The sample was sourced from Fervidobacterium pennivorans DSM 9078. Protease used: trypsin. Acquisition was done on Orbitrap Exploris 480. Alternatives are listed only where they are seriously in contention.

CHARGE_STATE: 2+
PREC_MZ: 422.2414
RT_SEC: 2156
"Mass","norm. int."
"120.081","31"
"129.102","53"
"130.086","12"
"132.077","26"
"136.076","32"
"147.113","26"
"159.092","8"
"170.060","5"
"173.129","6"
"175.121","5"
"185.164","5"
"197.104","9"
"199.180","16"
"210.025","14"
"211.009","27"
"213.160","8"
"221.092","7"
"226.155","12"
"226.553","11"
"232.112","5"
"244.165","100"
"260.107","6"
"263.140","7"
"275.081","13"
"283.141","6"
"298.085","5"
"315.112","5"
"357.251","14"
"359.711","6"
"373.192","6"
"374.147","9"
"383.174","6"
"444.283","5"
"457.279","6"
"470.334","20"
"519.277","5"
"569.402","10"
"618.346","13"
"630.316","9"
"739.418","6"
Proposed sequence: NC(+57.02)VLLPK
Estimated confidence: 50%
Could also be: NC(+57.02)VLIPK, probability 50%
Mass alone cannot separate the I and L versions.
Interpreted peaks, taking the likeliest candidate: y1-18 = 129.102, y1-17 = 130.086, y1 = 147.113, y2-18 = 226.155, y2 = 244.165, b2 = 275.081, y3 = 357.251, internal C(+57.02)VL = 373.192, b3 = 374.147, y4 = 470.334, y5 = 569.402